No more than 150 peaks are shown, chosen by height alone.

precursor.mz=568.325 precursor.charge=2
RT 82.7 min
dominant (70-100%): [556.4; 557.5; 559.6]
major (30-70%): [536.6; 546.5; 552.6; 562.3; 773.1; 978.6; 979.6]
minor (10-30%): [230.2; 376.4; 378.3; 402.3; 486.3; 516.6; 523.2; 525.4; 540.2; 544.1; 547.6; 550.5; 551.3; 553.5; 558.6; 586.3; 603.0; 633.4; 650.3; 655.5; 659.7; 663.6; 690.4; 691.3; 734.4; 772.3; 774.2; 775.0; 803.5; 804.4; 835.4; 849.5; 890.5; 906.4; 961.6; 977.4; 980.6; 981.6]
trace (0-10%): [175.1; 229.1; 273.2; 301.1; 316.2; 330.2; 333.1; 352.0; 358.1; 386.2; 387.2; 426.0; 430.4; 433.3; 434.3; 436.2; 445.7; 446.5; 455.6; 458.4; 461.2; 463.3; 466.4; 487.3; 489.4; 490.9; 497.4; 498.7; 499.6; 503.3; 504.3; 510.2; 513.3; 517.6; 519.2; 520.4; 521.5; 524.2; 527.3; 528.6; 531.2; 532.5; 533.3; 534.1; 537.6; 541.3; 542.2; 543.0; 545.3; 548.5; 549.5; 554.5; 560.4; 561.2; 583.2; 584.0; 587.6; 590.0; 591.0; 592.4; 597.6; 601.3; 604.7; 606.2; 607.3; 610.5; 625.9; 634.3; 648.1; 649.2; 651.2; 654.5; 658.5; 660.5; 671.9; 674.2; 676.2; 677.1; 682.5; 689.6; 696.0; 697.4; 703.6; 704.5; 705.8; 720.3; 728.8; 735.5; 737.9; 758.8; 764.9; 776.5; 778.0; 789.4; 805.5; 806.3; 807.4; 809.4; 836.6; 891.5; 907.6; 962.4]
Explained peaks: 175.1 y1, 273.2 a1, 301.1 b1, 330.2 a2, 333.1 y3, 458.4 a3, 486.3 b3, 487.3 b3+i, 503.3 y5, 559.6 p-H2O²⁺, 633.4 b4, 634.3 b4+i, 650.3 y6, 651.2 y6+i, 690.4 b5, 803.5 b6, 835.4 y8, 836.6 y8+i, 890.5 b7, 891.5 b7+i, 961.6 b8, 962.4 b8+i
Plausible peptides:
1. [TMT6plex]-AGQFGISAR (fairly confident)
Calculated mass: 1134.6348 Da | Share of listed intensity explained: 16% | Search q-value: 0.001 | Source protein: Zinc finger FYVE domain-containing protein 9 (ZFYVE9, O95405) | Order not shown by the fragments: G2-Q3

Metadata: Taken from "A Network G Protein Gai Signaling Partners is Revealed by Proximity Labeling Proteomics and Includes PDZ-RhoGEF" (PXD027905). The specimen is from Homo sapiens. The protease used was trypsin. Fragmentation: CID; instrument: Orbitrap Fusion. MS2 resolution: low (0.5 m/z tolerance).